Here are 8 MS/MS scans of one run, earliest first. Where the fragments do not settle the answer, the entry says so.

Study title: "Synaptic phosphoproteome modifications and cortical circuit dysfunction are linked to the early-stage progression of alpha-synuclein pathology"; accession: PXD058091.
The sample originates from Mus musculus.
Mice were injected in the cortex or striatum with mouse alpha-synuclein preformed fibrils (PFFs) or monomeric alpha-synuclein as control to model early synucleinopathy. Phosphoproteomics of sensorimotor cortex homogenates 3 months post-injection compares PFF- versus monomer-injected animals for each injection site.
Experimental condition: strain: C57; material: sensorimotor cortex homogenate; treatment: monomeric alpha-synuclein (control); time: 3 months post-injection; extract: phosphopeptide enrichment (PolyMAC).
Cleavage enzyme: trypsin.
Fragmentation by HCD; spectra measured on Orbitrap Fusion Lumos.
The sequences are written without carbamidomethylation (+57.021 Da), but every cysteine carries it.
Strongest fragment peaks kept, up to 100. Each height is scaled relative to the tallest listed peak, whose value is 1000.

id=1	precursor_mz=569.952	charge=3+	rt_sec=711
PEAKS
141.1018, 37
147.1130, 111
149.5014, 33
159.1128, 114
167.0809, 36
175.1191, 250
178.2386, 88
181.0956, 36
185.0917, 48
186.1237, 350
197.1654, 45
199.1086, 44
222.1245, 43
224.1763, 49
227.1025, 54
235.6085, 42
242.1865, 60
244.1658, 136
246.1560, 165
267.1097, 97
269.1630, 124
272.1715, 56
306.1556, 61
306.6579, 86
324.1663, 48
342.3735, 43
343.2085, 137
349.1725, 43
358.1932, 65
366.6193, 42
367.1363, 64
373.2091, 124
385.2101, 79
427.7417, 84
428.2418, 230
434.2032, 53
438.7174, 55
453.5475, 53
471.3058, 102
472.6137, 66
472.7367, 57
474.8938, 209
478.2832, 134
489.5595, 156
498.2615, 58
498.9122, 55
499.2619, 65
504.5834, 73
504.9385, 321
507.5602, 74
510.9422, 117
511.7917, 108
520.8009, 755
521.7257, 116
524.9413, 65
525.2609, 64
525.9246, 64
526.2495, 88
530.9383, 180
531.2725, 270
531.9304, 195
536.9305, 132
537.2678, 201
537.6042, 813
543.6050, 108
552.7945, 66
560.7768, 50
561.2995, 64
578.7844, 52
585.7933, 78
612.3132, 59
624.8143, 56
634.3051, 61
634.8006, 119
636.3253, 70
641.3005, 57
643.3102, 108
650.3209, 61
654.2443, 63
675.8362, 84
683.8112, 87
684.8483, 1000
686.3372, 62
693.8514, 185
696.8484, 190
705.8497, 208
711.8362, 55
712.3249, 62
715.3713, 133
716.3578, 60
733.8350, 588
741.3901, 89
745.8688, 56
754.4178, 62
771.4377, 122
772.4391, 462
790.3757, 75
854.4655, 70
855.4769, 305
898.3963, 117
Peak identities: y1 175.12; y3^2+ 186.12; b2-H2O 224.18; b2 242.19; y2 272.17; y12^3+ 489.56; y9^2+ 525.26; y12-H3PO4^2+ 684.85; y12^2+ 733.84; y13-H3PO4^2+ 741.39; y13^2+ 790.38
Peptide matches:
1) KLVHT[+79.9663]GS[+79.9663]LNINVPR (probable)
Mods: phosphorylation on T5 and phosphorylation on S7; Formula: C68H120N22O25P2; Intensity explained: 21%; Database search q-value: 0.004; Protein: 3',5'-cyclic-AMP phosphodiesterase 4A (Pde4a, O89084)

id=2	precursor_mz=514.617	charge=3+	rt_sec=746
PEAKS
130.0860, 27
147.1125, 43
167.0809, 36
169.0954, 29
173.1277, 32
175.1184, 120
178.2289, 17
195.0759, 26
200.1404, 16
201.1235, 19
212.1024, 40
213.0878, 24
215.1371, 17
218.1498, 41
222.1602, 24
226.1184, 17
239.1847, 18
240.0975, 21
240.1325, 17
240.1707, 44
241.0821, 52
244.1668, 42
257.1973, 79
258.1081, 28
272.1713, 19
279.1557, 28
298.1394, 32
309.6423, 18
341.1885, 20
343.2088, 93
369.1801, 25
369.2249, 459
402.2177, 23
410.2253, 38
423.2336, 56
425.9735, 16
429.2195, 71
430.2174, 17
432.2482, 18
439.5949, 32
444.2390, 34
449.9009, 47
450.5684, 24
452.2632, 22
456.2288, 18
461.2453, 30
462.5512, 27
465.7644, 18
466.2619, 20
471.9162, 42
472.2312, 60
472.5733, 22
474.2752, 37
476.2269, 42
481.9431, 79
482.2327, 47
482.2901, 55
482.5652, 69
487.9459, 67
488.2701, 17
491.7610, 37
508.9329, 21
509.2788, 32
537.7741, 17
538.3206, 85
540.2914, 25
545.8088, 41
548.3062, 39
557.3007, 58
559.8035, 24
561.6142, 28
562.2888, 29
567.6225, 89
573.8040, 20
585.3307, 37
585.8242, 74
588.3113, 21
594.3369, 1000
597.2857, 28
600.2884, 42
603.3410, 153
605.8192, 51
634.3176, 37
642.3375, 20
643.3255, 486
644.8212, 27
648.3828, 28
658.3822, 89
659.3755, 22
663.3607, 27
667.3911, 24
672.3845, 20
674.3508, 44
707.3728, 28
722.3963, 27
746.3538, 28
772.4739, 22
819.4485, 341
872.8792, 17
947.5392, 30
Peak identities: y1 175.12; PN internal 212.10; b2-H2O 239.18; b2-NH3 240.17; b2 257.20; y2 272.17; y3 369.22; y11^3+ 429.22; y4-H3PO4 452.26; y12^3+ 471.92; parent-NH3^3+ 508.93; y9^2+ 537.77; b10-H3PO4^2+ 538.32; PNATR internal 540.29; y10-H3PO4^2+ 545.81; y11-H3PO4^2+ 594.34; y11-H2O^2+ 634.32; y11^2+ 643.33; y6-H3PO4 648.38; y12-H3PO4^2+ 658.38; y12^2+ 707.37; y6 746.35
Peptide matches:
1) KKPNATRPVT[+79.9663]PPR (secure)
Mods: phosphorylation on T10; Formula: C64H113N22O20P; Intensity explained: 48%; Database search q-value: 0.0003; Protein: Serine/threonine-protein phosphatase PP1-gamma catalytic subunit (Ppp1cc, P63087)

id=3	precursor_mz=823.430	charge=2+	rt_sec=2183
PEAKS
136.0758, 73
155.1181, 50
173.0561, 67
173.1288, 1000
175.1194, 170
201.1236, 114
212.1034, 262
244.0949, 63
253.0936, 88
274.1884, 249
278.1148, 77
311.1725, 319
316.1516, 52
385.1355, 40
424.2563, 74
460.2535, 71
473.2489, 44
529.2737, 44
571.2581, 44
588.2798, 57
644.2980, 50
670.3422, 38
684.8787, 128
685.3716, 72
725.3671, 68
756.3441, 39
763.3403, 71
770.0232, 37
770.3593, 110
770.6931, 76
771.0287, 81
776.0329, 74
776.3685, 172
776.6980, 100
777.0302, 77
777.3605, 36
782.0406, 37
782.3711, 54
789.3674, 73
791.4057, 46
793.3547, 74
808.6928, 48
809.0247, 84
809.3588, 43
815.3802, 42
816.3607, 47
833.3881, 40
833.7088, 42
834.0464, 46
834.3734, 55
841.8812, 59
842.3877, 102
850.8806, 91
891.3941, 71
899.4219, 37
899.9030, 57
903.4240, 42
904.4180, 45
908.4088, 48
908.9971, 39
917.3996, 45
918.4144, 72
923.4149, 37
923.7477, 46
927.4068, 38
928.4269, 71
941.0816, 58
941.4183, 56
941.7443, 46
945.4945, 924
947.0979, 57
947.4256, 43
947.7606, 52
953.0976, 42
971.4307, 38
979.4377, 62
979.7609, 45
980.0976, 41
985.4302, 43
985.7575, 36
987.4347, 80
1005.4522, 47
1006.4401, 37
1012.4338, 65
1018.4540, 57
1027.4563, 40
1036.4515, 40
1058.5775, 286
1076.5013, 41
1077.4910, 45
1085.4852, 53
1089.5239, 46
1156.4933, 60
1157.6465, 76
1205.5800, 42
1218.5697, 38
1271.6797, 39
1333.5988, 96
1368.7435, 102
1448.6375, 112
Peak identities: Imm-Y 136.08; y1 175.12; b2 278.11; PNV internal 311.17; PNVL internal 424.26; y8^2+ 473.25; b5-NH3 571.26; b5 588.28; y12^2+ 684.88; y8 945.49; y9 1058.58; y10 1157.65; y11 1271.68; y12 1368.74
Peptide matches:
1) YNPNVLPVQCTGKR (probable)
Mods: only the fixed ones; Formula: C71H116N22O21S; Intensity explained: 28%; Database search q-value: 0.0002; Protein: Sodium/potassium-transporting ATPase subunit beta-1 (Atp1b1, P14094)

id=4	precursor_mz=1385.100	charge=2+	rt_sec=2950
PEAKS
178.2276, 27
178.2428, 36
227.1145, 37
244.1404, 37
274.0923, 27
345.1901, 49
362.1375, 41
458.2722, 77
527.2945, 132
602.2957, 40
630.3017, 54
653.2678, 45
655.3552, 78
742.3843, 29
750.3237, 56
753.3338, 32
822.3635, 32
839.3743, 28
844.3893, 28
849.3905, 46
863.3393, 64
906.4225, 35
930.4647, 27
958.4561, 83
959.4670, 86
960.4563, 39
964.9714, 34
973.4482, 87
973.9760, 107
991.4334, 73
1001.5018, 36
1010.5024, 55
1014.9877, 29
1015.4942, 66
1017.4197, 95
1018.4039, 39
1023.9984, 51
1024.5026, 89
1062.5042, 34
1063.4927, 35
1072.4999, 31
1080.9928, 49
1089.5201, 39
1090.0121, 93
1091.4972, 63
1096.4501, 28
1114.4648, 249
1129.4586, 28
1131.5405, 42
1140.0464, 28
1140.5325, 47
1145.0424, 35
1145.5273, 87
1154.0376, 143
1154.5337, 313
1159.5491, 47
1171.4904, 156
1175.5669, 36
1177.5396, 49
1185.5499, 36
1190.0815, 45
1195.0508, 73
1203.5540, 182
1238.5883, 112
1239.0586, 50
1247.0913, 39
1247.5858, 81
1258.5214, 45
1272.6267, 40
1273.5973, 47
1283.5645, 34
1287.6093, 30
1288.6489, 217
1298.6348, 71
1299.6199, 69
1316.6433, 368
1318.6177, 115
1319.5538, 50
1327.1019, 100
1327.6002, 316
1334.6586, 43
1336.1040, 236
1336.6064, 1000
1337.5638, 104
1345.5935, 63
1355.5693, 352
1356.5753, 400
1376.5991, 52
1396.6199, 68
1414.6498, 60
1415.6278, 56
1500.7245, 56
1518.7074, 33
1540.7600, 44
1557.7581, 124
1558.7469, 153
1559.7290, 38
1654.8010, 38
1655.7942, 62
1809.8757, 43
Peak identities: b2-NH3 227.11; b2 244.14; b3 345.19; TME internal 362.14; b4 458.27; b5-H3PO4 527.29; PGHTME internal 653.27; b6-H3PO4 655.36; b7-H3PO4 742.38; b6 753.33; y7 863.34; b9-H3PO4 958.46; b9-H3PO4 iso1 959.47; y9 1017.42; b21-H3PO4^2+ 1024.00; b21-H3PO4^2+ iso1 1024.50; b22-H3PO4^2+ 1089.52; y10-H2O 1096.45; y10 1114.46; b23-H3PO4^2+ 1154.04; b23-H3PO4^2+ iso1 1154.53; y11 1171.49; b12-H3PO4 1203.55; b25-H3PO4^2+ 1247.09; b25-H3PO4^2+ iso1 1247.59; y12 1258.52; b13-H3PO4 1316.64; parent-H3PO4^2+ 1336.10; y13-H2O 1337.56; y13 1355.57; y13 iso1 1356.58; parent-NH3^2+ 1376.60; b13-H2O 1396.62; b15-H3PO4 1500.72; b16-H3PO4 1557.76; b17-H3PO4 1654.80; b17-H3PO4 iso1 1655.79
Peptide matches:
1) SRTLS[+79.9663]QSSESGTLPSGPPGHTMEVSC (favoured)
2) SRTLSQSSESGT[+79.9663]LPSGPPGHTMEVSC (outside chance)
Too few site-determining ions to place the modification firmly.
Protein: Protein NDRG2 (Ndrg2, Q9QYG0)

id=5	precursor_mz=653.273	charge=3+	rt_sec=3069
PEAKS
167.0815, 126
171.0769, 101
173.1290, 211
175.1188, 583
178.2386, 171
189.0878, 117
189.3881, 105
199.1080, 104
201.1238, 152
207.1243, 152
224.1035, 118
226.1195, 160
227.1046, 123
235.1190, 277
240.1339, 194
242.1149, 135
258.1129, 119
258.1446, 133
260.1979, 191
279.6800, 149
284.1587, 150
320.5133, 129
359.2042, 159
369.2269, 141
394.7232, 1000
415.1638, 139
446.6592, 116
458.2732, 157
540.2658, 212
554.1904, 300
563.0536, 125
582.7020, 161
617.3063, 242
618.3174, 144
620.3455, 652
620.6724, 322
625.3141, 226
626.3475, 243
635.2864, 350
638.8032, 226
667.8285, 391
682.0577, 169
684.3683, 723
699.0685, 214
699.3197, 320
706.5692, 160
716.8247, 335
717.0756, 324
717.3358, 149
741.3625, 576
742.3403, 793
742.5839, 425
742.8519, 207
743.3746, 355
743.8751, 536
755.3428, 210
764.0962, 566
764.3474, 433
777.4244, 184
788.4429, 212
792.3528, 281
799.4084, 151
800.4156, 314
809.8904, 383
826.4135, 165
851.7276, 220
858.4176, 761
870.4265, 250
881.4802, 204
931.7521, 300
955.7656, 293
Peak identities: y1 175.12; y3 359.20; y4 458.27; y6 684.37; y13^2+ 742.34; y8 870.43
Peptide matches:
1) GS[+79.9663]YSFDDHVADPEVPSR (outside chance)
2) GSYS[+79.9663]FDDHVADPEVPSR (outside chance)
3) GSY[+79.9663]SFDDHVADPEVPSR (outside chance)
Too few site-determining ions to place the modification firmly.
Protein: Transcription factor HIVEP3 (Hivep3, A2A884)

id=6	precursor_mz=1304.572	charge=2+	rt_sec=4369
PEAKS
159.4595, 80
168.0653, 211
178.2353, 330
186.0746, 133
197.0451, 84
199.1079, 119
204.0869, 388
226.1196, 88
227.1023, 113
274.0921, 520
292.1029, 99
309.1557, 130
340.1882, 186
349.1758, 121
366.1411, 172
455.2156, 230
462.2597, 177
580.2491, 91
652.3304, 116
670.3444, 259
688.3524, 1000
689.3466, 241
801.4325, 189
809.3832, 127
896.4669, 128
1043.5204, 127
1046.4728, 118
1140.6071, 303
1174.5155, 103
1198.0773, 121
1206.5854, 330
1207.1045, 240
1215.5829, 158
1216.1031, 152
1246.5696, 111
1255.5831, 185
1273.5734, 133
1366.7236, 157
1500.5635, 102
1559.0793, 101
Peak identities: b3-H3PO4 309.16; PEL internal 340.19; y3 349.18; PELD internal 455.22; y4 462.26; y6-H2O 670.34; y6 688.35; y7 801.43; b7-H3PO4 809.38; y10 1140.61; parent-H3PO4^2+ 1255.58; y12 1366.72
Peptide matches:
1) T[+79.9663]PQPCSRPAS[+79.9663]PEPELLPELDSK (uncertain)
2) TPQPCS[+79.9663]RPAS[+79.9663]PEPELLPELDSK (uncertain)
Too few site-determining ions to place the modification firmly.
Protein: Kinesin-like protein KIF1A (Kif1a, P33173)

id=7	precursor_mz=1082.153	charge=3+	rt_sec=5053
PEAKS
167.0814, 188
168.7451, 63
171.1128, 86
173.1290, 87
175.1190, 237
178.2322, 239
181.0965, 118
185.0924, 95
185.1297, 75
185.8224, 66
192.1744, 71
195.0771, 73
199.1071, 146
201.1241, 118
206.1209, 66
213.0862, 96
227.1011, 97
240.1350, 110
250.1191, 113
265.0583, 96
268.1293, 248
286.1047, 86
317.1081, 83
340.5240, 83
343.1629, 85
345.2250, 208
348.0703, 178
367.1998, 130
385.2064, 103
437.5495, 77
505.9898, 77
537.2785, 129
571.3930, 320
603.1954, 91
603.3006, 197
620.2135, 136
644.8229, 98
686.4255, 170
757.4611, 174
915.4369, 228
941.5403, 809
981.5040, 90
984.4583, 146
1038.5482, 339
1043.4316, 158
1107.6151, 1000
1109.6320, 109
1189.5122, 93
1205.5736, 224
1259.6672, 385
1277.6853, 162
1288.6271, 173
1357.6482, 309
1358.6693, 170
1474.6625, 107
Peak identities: PS-H2O internal 167.08; LG internal 171.11; TV-CO internal 173.13; y1 175.12; PT-H2O internal 181.10; PS internal 185.09; PT internal 199.11; TV internal 201.12; EP internal 227.10; PS[+79.9663] internal 265.06; b3-H2O 286.10; SND internal 317.11; NDI internal 343.16; y3 345.23; PSTV internal 385.21; y5 571.39; b6-NH3 603.20; y11^2+ 603.30; b6 620.21; y12-H3PO4^2+ 644.82; y6 686.43; y7 757.46; y9 941.54; b11-NH3 1043.43; y11-H3PO4 1107.62; b12 1189.51; y11 1205.57; y12-H3PO4 1288.63
Peptide matches:
1) DTSSNDINGGVEPTPSTVST[+79.9663]PS[+79.9663]PSADLLGLR (favoured)
2) DTSSNDINGGVEPT[+79.9663]PSTVSTPS[+79.9663]PSADLLGLR (outside chance)
Too few site-determining ions to place the modification firmly.

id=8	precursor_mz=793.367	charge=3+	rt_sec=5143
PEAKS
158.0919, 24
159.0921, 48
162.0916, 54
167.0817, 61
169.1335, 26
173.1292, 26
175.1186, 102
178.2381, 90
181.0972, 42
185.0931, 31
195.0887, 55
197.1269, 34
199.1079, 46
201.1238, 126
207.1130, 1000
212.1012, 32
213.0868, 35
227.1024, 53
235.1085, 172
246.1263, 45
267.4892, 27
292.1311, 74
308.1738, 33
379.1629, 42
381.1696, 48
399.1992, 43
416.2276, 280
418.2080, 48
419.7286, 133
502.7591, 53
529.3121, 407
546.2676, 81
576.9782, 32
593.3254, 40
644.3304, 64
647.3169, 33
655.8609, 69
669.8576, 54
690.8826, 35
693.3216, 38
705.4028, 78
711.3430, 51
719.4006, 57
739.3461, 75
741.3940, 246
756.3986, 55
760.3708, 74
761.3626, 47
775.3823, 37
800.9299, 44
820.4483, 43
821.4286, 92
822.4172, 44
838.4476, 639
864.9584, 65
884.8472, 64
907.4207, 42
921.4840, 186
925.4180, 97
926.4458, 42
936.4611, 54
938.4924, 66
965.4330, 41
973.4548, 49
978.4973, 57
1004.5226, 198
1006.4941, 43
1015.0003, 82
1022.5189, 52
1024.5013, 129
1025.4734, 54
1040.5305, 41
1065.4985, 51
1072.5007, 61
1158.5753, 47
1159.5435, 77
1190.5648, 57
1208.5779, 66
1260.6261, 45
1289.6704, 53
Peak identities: y1-NH3 158.09; Imm-W 159.09; VT-CO internal 173.13; y1 175.12; PD-CO internal 185.09; GH internal 195.09; VT internal 201.12; a2 207.11; PD internal 213.09; b2 235.11; b3 292.13; LGH internal 308.17; b4 379.16; GHW internal 381.17; y4-NH3 399.20; y4 416.23; y8^2+ 419.73; y5 529.31; y7 741.39; y8 838.45; y9-H3PO4 921.48; y20^2+ 1072.50
Peptide matches:
1) SFGSGTELGHWVTT[+79.9663]PPDIPGSR (probable)
2) SFGSGTELGHWVT[+79.9663]TPPDIPGSR (outside chance)
3) SFGSGT[+79.9663]ELGHWVTTPPDIPGSR (outside chance)
Too few site-determining ions to place the modification firmly.
Mods: phosphorylation on T14; Formula: C102H153N28O36P; Intensity explained: 53%; Protein: Mitochondrial outer membrane protein SLC25A46 (Slc25a46, Q9CQS4)